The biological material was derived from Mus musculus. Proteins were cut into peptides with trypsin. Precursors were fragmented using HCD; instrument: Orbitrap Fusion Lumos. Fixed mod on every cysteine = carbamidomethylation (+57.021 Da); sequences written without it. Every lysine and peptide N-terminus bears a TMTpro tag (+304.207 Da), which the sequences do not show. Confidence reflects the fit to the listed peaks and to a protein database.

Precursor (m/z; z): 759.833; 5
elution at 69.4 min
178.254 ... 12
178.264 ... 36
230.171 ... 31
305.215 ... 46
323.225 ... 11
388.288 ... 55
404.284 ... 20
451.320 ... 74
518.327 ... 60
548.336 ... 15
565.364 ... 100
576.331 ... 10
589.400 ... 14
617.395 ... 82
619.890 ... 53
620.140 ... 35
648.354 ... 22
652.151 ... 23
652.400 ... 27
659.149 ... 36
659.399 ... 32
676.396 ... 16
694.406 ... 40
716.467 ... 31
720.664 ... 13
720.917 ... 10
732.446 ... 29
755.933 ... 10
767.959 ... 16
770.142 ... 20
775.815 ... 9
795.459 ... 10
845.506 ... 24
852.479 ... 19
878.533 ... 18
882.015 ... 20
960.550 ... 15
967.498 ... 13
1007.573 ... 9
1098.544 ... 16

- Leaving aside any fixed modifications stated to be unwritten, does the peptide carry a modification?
  Yes, modified as follows: oxidation on M13.

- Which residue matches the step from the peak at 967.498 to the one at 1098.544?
  They sit 131.046 apart, and that matches methionine (M) (residue mass 131.040).

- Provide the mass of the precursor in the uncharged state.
  In daltons, 3794.129, from (m/z − 1.00728) × 5.

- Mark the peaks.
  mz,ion
565.364,y2+
617.395,b3+
451.320,y1+
518.327,b2+
305.215,intact tag
694.406,y3+
716.467,b4+
732.446,b11+++
845.506,b5+
770.142,b12+++
404.284,b1+
882.015,b10++
852.479,y5+
676.396,y3-H2O+
767.959,b8++
1098.544,y7+
548.336,y2-NH3+
589.400,a3+
967.498,y6+
795.459,y4+

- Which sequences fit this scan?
    VNVVEQEKIDKLM[Oxidation]IEMDGTENK (0.85)

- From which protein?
  Alpha-enolase (Eno1, P17182), residues 82 to 103; number of other genes with the same peptide: 1.